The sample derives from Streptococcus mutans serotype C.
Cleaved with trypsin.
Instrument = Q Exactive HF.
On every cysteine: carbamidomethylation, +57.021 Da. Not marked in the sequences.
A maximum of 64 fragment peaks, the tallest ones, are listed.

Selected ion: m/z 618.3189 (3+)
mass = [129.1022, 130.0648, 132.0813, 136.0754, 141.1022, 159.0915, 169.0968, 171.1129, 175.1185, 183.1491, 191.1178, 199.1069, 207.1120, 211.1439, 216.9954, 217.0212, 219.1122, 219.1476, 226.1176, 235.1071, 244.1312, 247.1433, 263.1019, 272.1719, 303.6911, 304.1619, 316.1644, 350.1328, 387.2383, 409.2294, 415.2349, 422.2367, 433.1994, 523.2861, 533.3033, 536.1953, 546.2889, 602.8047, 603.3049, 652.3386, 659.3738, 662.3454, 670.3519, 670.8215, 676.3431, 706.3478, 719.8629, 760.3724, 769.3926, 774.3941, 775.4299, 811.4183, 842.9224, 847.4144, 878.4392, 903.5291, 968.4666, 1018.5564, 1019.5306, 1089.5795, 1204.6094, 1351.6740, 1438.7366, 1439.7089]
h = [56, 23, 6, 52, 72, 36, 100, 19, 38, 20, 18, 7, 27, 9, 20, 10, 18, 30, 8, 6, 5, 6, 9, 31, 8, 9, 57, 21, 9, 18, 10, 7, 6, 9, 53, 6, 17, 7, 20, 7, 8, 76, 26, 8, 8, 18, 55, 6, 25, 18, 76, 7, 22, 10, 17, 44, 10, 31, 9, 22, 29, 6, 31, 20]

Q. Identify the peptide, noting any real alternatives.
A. PAFVSFDADKLEGSLTR
Confidence in the match: 0.99

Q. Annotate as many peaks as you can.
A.
ion	m/z
y1	175.12
y5	533.30
y6	662.35
y7	775.43
y8	903.53
y9	1018.56
y10	1089.58
y11	1204.61
y11(2+)	602.80
y12	1351.67
y12(2+)	676.34
y13	1438.74
y13(2+)	719.86
y14(2+)	769.39
y15(2+)	842.92
y16(2+)	878.44
b2	169.10
b3	316.16
b4	415.23
a2	141.10
a4	387.24
internal-AF-CO	191.12
internal-SF-CO	207.11
internal-AF	219.11
internal-FV-CO	219.15
internal-SF	235.11
internal-FV	247.14
internal-FD	263.10
internal-SFD	350.13

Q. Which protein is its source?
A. Small ribosomal subunit protein uS4 (rpsD, P59133), residues 163 to 179.

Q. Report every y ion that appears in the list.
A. y1, y5, y6, y7, y8, y9, y10, y11, y12, y13, y14, y15 and y16.